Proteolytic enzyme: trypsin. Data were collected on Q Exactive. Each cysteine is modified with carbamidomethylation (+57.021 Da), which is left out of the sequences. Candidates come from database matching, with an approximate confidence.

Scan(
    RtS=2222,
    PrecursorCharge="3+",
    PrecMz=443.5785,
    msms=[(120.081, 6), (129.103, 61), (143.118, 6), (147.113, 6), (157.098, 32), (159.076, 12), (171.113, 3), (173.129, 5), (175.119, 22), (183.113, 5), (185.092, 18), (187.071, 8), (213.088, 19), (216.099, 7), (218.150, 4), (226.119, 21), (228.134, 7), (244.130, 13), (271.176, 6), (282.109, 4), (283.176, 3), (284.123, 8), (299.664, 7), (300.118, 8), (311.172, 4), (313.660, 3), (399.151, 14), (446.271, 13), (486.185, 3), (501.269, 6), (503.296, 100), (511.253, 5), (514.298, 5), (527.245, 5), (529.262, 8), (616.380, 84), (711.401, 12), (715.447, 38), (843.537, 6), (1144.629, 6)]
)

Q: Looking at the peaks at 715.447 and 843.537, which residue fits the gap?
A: Gap 128.090: lysine (K), residue mass 128.095.

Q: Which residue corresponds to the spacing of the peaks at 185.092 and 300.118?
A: Spacing 115.026 -> aspartate (D), residue mass 115.027.

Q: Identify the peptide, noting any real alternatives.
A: SPDADKVLGGTIR
ID confidence: 99%

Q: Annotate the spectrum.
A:
175.12: y1
446.27: y4
503.30: y5
616.38: y6
715.45: y7
843.54: y8
1144.63: y11
185.09: b2
300.12: b3
486.19: b5
271.18: y2-17
282.11: b3-18
157.10: a2
143.12: internal-LG-28
159.08: internal-GT
171.11: internal-LG
187.07: internal-DA
213.09: internal-PD
216.10: internal-GGT
228.13: internal-LGG
244.13: internal-DK
284.12: internal-PDA
399.15: internal-PDAD
527.25: internal-PDADK